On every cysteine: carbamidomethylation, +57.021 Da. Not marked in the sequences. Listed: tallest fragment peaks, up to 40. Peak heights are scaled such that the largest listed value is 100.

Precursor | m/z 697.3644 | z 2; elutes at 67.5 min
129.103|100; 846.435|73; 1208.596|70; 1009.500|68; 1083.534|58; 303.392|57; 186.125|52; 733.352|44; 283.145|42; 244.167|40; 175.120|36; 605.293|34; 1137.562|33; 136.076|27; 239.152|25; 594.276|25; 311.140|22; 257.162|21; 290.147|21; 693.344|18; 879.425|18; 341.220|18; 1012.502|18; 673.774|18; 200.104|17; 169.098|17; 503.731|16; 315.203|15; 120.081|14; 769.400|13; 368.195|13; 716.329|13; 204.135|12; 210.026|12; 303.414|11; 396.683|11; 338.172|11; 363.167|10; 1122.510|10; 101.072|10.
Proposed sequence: GKAQYLQSVEDR
ID confidence: 90%
Elemental formula: C59H96N18O21
Precursor mass error: +10.4 ppm
Explained intensity: 51%
Bond coverage: 8 of 11
Protein: Succinate dehydrogenase [ubiquinone] iron-sulfur subunit, mitochondrial (SdhB, P21914)
Protein positions: 175-186
Measured neutral mass: 1392.714 Da
Order not fixed by the main ion series: G1-K2, S8-E10
Annotated peaks: 846.44 -> y7, 1208.60 -> y10, 1009.50 -> y8, 186.13 -> b2, 733.35 -> y6, 175.12 -> y1, 605.29 -> y5, 1137.56 -> y9, 136.08 -> imm(Y), 239.15 -> b3-H2O, 257.16 -> b3, 290.15 -> y2, 200.10 -> internal AQ, 169.10 -> b2-NH3, 368.20 -> b4-NH3, 716.33 -> y6-NH3, 363.17 -> internal AQY, 101.07 -> imm(Q)

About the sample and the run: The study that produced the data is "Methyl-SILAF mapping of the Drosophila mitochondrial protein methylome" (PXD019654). This sample is of Drosophila melanogaster origin. Larvae grown on holidic food with light or isotope-labelled serine; total larval proteins reduced, alkylated, trypsin-digested, desalted on C18; LC-MS/MS on Q Exactive HF. The protein sample was treated with trypsin for digestion. Fragmentation technique: HCD.